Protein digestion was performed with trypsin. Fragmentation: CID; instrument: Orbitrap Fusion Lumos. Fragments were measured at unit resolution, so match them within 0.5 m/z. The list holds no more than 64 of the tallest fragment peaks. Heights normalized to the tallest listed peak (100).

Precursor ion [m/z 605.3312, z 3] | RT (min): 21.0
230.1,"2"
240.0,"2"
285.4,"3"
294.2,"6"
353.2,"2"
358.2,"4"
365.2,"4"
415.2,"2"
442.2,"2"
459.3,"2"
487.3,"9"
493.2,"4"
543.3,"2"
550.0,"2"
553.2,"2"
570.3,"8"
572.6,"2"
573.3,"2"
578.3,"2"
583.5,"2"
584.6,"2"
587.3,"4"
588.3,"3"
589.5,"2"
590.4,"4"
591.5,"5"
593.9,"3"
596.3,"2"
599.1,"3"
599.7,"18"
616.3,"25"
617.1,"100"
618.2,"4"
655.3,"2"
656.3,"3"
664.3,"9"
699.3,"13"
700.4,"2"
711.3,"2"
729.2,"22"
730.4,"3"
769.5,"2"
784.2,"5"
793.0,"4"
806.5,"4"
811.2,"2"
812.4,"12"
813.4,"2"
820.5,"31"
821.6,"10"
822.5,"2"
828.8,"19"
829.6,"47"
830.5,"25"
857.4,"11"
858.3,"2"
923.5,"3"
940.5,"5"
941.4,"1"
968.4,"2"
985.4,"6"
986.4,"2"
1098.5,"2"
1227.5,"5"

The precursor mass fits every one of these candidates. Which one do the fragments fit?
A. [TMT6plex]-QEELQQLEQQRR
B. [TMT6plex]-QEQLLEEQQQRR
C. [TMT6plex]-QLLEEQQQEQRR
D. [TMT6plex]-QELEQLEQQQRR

A; [TMT6plex]-QEELQQLEQQRR. Count the b and y ions that match: 18 for A, 11 for B, 10 for C and 12 for D.

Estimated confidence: very strong, 99%
Fragment matches:
230.1: y3 2+
587.3: y4
294.2: y4 2+
829.6: y6
664.3: y10 2+
358.2: b1
487.3: b2
616.3: b3
857.4: b5
985.4: b6
493.2: b6 2+
1098.5: b7
1227.5: b8
820.5: b11 2+
442.2: y3-NH3
570.3: y4-NH3
699.3: y5-NH3
940.5: y7-NH3
711.3: b4-H2O
729.2: y11 2+ or b4
812.4: y6-NH3 or b11-NH3 2+
700.4: y5-NH3 iso1
830.5: y6 iso1
858.3: b5 iso1
941.4: y7-NH3 iso1
986.4: b6 iso1